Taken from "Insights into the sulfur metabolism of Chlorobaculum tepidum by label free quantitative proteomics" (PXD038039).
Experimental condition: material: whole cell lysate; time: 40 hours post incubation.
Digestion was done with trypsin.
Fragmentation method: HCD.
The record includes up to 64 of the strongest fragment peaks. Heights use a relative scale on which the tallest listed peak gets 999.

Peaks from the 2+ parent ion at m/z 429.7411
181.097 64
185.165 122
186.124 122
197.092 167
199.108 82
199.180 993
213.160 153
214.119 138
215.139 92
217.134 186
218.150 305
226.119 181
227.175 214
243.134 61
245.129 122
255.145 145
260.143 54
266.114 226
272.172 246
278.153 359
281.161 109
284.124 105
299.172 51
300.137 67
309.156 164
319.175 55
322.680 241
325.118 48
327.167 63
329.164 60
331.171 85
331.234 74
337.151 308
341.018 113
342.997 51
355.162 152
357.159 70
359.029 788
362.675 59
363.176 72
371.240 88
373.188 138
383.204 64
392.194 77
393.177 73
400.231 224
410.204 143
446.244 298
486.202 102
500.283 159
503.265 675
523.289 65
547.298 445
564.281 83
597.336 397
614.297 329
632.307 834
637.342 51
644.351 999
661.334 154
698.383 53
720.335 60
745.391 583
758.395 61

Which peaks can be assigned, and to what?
{"y2 +MK": 278.153, "y4 +PA": 446.244, "y5 +G": 503.265, "y6 +E": 632.307, "y7 +L": 745.391, "b2 +IL": 227.175, "y2-H2O": 260.143, "y6-H2O": 614.297, "a2": 199.180, "internal GPA": 226.119, "internal EGP-H2O": 266.114, "internal EGP": 284.124, "internal PAM": 300.137, "internal EGPA": 355.162, "internal GPAM": 357.159}

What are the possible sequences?
ILEGPAMK (prob. 0.99)
Another precursor seems to contribute: VNPFQPR (2+), giving b2 214.119, y2 272.172, y3 400.231, y4 547.298, y5 644.351, y6 758.395